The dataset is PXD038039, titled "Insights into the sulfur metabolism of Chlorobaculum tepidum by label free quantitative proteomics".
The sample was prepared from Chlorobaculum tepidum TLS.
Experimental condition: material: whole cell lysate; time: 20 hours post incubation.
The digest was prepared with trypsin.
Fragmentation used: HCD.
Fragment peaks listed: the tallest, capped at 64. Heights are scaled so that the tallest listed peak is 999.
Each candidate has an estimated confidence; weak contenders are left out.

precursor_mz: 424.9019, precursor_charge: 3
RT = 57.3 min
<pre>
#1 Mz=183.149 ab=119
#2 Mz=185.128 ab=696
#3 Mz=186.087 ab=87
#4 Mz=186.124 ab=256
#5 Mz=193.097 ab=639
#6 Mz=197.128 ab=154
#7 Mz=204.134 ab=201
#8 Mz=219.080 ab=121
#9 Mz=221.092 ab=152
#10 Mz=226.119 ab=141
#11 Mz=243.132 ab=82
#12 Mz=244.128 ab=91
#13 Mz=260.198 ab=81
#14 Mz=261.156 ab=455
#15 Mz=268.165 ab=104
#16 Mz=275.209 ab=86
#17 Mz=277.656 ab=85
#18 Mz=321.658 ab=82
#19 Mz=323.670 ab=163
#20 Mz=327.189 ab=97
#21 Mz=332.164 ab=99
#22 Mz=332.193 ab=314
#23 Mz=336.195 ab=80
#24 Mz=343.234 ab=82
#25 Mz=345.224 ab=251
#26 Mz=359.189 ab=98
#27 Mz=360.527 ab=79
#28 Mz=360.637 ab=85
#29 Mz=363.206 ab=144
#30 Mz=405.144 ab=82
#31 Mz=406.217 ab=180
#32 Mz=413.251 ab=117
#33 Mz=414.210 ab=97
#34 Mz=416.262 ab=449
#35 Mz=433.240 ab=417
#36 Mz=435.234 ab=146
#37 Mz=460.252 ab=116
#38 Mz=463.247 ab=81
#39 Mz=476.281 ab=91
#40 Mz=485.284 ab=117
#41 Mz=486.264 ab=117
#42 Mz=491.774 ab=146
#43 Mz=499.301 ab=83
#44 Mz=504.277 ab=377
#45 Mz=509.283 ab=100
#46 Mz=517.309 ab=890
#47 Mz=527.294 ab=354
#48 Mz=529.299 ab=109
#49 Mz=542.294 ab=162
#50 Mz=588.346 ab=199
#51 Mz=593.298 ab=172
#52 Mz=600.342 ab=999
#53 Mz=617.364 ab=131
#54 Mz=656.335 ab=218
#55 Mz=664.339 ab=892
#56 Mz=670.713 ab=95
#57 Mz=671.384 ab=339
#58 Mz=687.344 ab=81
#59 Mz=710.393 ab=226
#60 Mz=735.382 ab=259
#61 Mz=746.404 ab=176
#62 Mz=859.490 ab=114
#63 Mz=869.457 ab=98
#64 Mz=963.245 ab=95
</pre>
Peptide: GGGGGKLELATAGGK, confident
Chemical formula: C53H93N17O19
Error: +0.4 ppm
Backbone bonds with an ion: 8 of 14
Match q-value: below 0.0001
Protein: Alanine--tRNA ligase (alaS, Q8KG04)
Position in protein: 850-864
Marked peaks: 204.134 (y2), 261.156 (y3), 332.193 (y4), 433.240 (y5), 504.277 (y6), 617.364 (y7), 746.404 (y8), 859.490 (y9), 414.210 (b6), 527.294 (b7), 656.335 (b8), 186.124 (y2-H2O), 244.128 (y3-NH3), 486.264 (y6-H2O), 509.283 (b7-H2O), 499.301 (a7), 186.087 (int(AGG))
Likely interfering peptide: LAM[Oxidation]TAAVR (2+), giving 185.128 (b2), 332.164 (b3), 345.224 (y3), 416.262 (y4), 517.309 (y5), 735.382 (y7)